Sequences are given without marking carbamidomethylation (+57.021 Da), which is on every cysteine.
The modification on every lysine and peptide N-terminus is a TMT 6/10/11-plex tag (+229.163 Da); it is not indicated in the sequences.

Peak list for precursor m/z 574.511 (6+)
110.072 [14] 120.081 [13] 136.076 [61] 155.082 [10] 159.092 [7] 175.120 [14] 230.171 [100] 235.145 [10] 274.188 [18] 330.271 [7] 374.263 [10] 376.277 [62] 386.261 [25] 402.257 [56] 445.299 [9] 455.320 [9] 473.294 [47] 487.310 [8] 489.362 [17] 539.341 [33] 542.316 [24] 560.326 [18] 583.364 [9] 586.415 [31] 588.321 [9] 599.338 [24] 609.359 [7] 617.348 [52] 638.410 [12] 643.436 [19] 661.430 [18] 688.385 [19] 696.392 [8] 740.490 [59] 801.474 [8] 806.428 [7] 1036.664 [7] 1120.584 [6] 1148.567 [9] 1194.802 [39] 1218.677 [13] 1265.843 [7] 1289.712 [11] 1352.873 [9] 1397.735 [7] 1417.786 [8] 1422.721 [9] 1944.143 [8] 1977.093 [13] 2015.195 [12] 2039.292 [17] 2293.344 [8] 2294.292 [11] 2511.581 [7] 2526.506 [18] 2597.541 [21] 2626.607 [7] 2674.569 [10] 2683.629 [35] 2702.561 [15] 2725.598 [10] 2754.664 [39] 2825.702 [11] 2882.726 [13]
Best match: TAASGAAGDKDTKDISAPKPGPLK
Estimated probability: 99%
Calculated mass: 3441.0217 Da
Intensity explained: 65%
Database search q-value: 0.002
Source protein: Cytoskeleton-associated protein 5 (CKAP5, Q14008)
Stretches of unproven order: T1-A2, K10-D11, T12-D14, P18-K19
Assignments:
376.277: y1
489.362: y2
586.415: y3
643.436: y4
740.490: y5
1194.802: y7
1265.843: y8
1352.873: y9
2039.292: y13
2511.581: y15
2626.607: y16
2683.629: y17
2754.664: y18
2825.702: y19
2882.726: y20
402.257: b2
473.294: b3
560.326: b4
617.348: b5
688.385: b6
1977.093: b14
2702.561: b19
542.316: b4-18
599.338: b5-18
374.263: a2
445.299: a3
2674.569: a19
155.082: int. PG
455.320: int. PK
588.321: int. DKD
230.171: cleaved tag

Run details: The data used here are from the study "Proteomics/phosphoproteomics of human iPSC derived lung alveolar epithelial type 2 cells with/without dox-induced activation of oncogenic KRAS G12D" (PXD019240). Source organism: Homo sapiens. Sample conditions: strain: iPSC line with NKX2-1 GFP and SFTPC tdTomato reporters; material: iPSC-derived alveolar epithelial type 2 cells; genotype: doxycycline-inducible KRAS G12D in AAVS1; extract: whole proteome; tmt mix: doxycycline vs vehicle. Digested with trypsin. Note that the instrument was Q Exactive HF-X. These are deconvoluted peaks, so an ion of higher charge, the precursor included, can appear at its 1+ m/z.